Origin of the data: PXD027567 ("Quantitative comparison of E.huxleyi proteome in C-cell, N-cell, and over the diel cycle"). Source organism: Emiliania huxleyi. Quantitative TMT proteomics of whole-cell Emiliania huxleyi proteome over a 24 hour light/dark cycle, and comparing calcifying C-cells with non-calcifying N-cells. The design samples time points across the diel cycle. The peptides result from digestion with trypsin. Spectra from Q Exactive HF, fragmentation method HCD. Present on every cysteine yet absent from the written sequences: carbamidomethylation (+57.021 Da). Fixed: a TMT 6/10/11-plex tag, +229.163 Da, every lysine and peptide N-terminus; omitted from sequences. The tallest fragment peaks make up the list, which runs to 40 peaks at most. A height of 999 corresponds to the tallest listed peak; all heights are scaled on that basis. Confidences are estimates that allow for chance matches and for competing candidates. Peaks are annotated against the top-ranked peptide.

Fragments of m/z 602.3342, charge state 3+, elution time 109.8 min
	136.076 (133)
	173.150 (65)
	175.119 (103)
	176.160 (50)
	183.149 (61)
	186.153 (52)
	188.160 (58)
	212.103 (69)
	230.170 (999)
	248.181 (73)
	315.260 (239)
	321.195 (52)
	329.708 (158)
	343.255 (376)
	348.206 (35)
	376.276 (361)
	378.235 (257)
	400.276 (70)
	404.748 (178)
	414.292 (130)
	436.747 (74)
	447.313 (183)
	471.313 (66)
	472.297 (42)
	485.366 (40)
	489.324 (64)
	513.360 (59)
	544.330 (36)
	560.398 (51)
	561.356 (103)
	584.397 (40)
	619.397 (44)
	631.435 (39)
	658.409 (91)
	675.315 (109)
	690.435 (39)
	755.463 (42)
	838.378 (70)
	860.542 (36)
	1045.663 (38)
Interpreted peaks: cleaved tag at 230.170, y1 at 376.276, y5^2+ at 378.235, y2 at 447.313, y4^2+ at 329.708, immonium Y at 136.076, b5 at 675.315, y3 at 561.356, y4 at 658.409, b6 at 838.378, y4-17^2+ at 321.195, y5 at 755.463, y3-17 at 544.330
Possible identities:
* DGGSEYLVPPNAK, 99%
Calculated monoisotopic mass: 1803.9773 Da
Intensity explained: 54%
Cleavages seen: 7 of 12
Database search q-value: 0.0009
Protein: peptidylprolyl isomerase (EMIHUDRAFT_48961, R1EII1)
Protein positions: 80-92
Neutral mass: 1803.981 Da
Stretches of unproven order: D1-E5, L7-V8